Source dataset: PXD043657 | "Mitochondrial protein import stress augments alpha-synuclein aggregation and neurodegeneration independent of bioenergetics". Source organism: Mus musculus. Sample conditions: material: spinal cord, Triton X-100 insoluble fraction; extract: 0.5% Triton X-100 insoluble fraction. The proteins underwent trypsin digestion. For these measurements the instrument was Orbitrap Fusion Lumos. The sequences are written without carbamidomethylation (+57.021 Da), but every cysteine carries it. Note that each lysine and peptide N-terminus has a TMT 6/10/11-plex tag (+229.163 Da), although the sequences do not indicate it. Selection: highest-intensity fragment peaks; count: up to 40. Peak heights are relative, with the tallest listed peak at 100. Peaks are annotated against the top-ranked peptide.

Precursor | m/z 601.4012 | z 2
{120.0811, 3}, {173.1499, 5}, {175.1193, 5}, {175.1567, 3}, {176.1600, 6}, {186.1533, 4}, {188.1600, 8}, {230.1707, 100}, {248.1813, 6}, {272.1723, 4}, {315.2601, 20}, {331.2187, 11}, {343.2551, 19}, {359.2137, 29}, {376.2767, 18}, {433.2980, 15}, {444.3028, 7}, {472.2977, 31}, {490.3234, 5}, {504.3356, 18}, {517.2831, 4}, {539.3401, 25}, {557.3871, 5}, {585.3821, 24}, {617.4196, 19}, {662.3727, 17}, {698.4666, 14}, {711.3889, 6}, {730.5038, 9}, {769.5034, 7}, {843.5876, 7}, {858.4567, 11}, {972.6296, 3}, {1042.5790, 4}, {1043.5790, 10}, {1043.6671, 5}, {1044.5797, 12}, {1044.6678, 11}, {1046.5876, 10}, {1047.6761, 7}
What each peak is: 376.2767: y1 | 433.2980: y2 | 504.3356: y3 | 617.4196: y4 | 730.5038: y5 | 843.5876: y6 | 359.2137: b1 | 472.2977: b2 | 585.3821: b3 | 698.4666: b4 | 769.5034: b5 | 331.2187: a1 | 444.3028: a2 | 557.3871: a3 | 230.1707: cleaved tag
Candidate: ELILAGK
Estimated probability: 0.90
Close rivals: ELLLAGK [0.05]
Mods: only the fixed ones
Calculated monoisotopic mass: 1200.7848 Da
Precursor mass error: +2.6 ppm
Bonds covered: 6 of 6
Order not shown by the fragments: none